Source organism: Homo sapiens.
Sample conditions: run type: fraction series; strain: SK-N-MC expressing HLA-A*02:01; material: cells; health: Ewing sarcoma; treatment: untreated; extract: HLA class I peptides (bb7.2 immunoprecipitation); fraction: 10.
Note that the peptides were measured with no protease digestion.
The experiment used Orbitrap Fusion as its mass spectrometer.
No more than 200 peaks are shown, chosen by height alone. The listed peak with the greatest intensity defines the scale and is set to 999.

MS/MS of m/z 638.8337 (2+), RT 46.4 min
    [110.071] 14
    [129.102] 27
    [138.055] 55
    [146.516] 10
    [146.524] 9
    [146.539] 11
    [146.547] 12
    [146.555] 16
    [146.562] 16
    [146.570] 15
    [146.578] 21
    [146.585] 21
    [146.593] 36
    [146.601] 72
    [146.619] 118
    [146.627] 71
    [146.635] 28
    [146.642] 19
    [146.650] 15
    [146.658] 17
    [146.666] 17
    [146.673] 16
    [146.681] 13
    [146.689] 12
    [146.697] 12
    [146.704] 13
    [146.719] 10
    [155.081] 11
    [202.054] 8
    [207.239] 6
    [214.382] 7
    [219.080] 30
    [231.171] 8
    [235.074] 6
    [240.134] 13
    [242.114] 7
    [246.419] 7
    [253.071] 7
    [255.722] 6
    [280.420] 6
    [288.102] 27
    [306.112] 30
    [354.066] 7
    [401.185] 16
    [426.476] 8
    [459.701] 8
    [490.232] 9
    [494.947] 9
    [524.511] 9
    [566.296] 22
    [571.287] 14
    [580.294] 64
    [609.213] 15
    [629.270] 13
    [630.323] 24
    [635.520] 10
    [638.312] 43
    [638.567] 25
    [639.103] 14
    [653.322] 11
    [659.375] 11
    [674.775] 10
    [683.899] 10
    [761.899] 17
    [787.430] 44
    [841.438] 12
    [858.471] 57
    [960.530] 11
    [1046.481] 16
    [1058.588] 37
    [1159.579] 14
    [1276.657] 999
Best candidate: AM[+15.9949]SLAGAEKNGLV [very strong]
Chemical formula: C53H93N15O19S; From protein: Amino acid transporter heavy chain SLC3A2 (SLC3A2, P08195); Taxon: Homo sapiens; Stretches of unproven order: A1-M2, G6-A7, E8-G11
Peaks accounted for: 155.081: b2-CH4SO, 219.080: b2, 231.171: y2, 242.114: b3-CH4SO, 288.102: b3-H2O, 306.112: b3, 401.185: b4-H2O, 490.232: b5, 571.287: b12-H2O²⁺, 580.294: b12²⁺, 630.323: precursor-NH3²⁺, 659.375: y6, 787.430: y8, 841.438: y9-NH3, 858.471: y9, 1046.481: b11, 1058.588: y11, 1159.579: b12, 1276.657: precursor